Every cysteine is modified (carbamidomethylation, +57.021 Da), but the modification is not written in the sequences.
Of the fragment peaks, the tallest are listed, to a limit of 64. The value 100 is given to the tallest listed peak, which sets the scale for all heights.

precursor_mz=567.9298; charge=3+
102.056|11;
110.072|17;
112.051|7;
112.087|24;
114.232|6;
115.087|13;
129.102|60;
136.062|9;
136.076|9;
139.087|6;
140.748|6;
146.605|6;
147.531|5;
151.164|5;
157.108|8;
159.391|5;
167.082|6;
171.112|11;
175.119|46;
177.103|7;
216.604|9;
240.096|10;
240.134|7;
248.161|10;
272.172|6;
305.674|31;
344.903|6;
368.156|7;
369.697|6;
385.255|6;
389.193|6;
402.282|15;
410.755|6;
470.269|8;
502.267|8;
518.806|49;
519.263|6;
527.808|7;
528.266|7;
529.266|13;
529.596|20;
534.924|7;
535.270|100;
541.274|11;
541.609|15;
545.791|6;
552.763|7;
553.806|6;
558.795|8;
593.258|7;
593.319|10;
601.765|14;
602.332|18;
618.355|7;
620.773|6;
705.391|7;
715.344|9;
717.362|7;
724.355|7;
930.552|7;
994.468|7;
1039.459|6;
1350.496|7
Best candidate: RRLS[Phospho]DCESTDVKR
Probability: 0.99
Modified residues: phosphorylation on S4
Calculated mass: 1700.7665 Da
Mass error: +0.6 ppm
Matched intensity: 38%
Bonds covered: 6 of 12
Precursor neutral mass: 1700.768 Da
Matched peaks:
- y1, 175.12
- y3, 402.28
- y5, 618.36
- y6, 705.39
- y8, 994.47
- b2++, 157.11
- y3-NH3, 385.26
- y12-H3PO4++, 724.36
- b4-H3PO4++, 248.16
- b5-H3PO4++, 305.67
- b10-H3PO4++, 601.77
- b12-H3PO4++, 715.34
- parent-H3PO4+++, 535.27
- E immonium, 102.06
- R-NH3 immonium, 112.09

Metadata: Organism: Homo sapiens. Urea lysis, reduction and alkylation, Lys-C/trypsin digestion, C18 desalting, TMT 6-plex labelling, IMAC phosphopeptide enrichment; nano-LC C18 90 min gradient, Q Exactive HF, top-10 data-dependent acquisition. Sample details: material: cultured cells (cell line). Instrument for these spectra: Q Exactive HF.